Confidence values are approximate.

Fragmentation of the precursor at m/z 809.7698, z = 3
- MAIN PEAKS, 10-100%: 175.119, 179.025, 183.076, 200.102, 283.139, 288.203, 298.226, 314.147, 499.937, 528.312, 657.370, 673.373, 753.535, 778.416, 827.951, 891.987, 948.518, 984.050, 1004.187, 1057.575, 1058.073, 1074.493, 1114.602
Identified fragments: 175.12: y1 | 288.20: y2 | 657.37: y11++ | 778.42: y13++ | 827.95: y14++ | 891.99: y15++ | 948.52: y16++ | 984.05: y17++ | 1057.58: y18++ | 200.10: b2 | 314.15: b3 | 1114.60: b10 | 183.08: b2-NH3 | 1058.07: y18++ M+1
Putative IDs:
1) AQNFALQVLEGLEVDRLQDLR [99%]
PTMs: none
Theoretical neutral mass: 2426.2918 Da
Precursor mass error: -1.7 ppm
Cleavages seen: 10 of 20
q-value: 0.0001
Protein: CCT-theta (ASPBRDRAFT_43685, A0A1L9UGM3)
Taxon: Aspergillus brasiliensis
Neutral mass: 2426.288 Da

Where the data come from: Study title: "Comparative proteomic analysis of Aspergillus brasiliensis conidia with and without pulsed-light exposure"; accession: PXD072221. The origin of the sample is Aspergillus brasiliensis CBS 101740. Sample details: strain: CBS 101740; material: conidia; treatment: untreated control; dose: 0 J/cm2. The proteins had been digested by trypsin. Analysis was carried out on Q Exactive HF.